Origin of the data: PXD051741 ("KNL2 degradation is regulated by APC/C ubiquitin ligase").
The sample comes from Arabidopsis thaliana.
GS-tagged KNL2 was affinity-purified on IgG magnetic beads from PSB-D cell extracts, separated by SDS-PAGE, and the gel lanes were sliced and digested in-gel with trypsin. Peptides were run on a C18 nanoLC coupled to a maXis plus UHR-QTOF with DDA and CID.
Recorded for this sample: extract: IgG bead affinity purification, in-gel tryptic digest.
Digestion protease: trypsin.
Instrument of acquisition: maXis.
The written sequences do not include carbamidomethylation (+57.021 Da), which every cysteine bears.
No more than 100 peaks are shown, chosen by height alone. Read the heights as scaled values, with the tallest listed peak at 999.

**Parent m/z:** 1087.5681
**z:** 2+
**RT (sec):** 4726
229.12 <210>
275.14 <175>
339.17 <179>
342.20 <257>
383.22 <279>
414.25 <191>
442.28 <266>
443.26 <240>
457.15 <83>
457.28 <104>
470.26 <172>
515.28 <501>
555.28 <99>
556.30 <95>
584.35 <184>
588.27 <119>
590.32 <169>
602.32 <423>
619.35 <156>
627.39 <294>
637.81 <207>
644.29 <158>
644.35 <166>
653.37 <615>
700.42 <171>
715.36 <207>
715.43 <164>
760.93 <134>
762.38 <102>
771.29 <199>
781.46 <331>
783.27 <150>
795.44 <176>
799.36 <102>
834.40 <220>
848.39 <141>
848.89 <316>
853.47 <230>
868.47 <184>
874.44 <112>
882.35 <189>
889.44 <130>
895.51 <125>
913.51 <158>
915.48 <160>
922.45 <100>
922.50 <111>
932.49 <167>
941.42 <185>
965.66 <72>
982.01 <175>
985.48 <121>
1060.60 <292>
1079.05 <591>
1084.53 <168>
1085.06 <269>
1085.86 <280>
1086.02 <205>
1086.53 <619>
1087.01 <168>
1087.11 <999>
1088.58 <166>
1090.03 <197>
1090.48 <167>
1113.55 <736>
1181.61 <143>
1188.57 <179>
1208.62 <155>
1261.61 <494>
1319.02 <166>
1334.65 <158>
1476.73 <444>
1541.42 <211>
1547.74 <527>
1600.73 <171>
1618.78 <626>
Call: IVMVLAATNFPWDIDEALR (90%)
Modified residues: none; Theoretical neutral mass: 2173.1242 Da; Share of listed intensity explained: 24%; Cleavages seen: 6 of 18; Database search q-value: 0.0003
Fragment ions: [(1261.61, "y10"), (1476.73, "y12"), (1547.74, "y13"), (1618.78, "y14"), (443.26, "b4"), (627.39, "b6"), (913.51, "b9"), (1060.60, "b10"), (470.26, "y4-H2O"), (781.46, "b8-H2O"), (895.51, "b9-H2O"), (1079.05, "prec-NH3(2+)")]